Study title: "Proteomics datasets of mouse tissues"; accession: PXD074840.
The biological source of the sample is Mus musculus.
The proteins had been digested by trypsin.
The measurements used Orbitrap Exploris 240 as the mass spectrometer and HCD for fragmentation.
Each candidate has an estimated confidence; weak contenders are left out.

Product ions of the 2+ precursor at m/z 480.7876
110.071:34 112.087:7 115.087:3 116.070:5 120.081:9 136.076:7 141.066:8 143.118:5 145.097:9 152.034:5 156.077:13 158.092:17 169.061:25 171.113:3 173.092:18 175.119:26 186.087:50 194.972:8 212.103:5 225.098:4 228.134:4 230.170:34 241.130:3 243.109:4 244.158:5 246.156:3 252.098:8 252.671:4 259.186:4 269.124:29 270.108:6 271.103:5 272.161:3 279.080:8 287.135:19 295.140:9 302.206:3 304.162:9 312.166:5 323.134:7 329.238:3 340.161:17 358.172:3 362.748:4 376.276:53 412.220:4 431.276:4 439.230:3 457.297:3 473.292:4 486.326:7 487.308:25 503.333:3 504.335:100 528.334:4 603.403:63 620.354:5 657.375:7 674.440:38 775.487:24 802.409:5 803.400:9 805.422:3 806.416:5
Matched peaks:
143.12: AV-CO internal
145.10: TA-CO internal
158.09: a2
169.06: b2-NH3
171.11: AV internal
173.09: TA internal
186.09: b2
228.13: VQ internal
230.17: cleaved tag
269.12: b3-H2O
270.11: b3-NH3
272.16: TAV internal
287.14: b3
340.16: b4-H2O
358.17: b4
376.28: y1
439.23: b5-H2O
486.33: y2-H2O
487.31: y2-NH3
504.34: y2
603.40: y3
674.44: y4
775.49: y5
Assignment: GQTAVQK(tmt) (99%)
PTMs: a TMT 6/10/11-plex tag on K7 | Monoisotopic mass: 959.5603 Da | Mass error: +0.4 ppm | Intensity explained: 67% | Bond coverage: 5 of 6 | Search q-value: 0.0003 | Protein: Carbonyl reductase [NADPH] 1 (Cbr1, P48758) | Taxon: Mus musculus | Order taken from the database: G1-Q2